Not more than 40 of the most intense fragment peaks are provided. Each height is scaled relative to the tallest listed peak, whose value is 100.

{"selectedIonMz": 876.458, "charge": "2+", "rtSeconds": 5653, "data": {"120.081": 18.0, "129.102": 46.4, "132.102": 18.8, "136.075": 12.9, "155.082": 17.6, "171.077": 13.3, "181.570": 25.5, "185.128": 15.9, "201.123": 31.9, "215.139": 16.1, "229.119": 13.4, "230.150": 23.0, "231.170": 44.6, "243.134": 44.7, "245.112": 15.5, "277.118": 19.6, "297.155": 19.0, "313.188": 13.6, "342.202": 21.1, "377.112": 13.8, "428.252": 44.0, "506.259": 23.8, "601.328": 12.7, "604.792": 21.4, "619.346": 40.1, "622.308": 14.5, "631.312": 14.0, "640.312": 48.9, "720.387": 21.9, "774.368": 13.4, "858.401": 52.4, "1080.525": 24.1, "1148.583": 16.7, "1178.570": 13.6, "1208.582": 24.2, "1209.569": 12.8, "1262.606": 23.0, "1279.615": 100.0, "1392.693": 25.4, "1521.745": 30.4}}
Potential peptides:
1. TKFEITSTGDQALEVL	very strong
Formula: C77H126N18O28
Theoretical neutral mass: 1750.8989 Da
Matched intensity: 68%
Bond coverage: 10 of 15
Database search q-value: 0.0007
Protein's organism: Homo sapiens
Ions assigned: 120.081 immonium F | 132.102 y1 | 185.128 internal AL | 201.123 internal EV-CO | 215.139 internal IT | 229.119 internal EV | 230.150 b2 | 231.170 y2 | 243.134 internal EI | 277.118 internal FE | 313.188 internal QAL | 342.202 y3-H2O | 506.259 b4 | 601.328 b5-H2O | 604.792 b11++ | 619.346 b5 | 631.312 b12-H2O++ | 640.312 b12++ | 720.387 b6 | 1080.525 b10 | 1208.582 b11 | 1262.606 b12-NH3 | 1279.615 b12 | 1392.693 b13 | 1521.745 b14

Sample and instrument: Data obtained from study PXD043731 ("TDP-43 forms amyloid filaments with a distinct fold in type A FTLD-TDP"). Organism of origin: Homo sapiens. Digest: chymotrypsin. Peptides were fragmented with HCD and the spectra were recorded on Orbitrap Eclipse.